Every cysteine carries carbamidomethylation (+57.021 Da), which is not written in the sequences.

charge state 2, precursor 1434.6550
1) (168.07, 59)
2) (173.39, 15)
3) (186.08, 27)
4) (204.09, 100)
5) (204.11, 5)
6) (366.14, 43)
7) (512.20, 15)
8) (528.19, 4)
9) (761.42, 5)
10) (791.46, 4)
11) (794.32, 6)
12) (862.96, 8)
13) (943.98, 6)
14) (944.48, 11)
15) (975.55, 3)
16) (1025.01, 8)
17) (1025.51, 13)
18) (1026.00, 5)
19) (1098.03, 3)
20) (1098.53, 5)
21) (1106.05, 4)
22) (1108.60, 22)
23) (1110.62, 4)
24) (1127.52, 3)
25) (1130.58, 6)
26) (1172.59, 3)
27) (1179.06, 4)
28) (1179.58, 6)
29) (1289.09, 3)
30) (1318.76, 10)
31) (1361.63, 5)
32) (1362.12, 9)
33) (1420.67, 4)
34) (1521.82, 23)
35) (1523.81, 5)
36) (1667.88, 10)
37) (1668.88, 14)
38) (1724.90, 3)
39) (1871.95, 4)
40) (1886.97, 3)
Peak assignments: -
Suggested sequence: unidentified
Observed mass: 2867.295 Da

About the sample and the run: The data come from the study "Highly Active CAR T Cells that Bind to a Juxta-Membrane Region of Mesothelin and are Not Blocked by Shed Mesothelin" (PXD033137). This one is from Homo sapiens. Experimental condition: extract: anti-MSLN affinity-purified shed MSLN, trypsin digest; fraction: fraction 4. Protein digestion was performed with trypsin. Mass spectrometer: Orbitrap Fusion.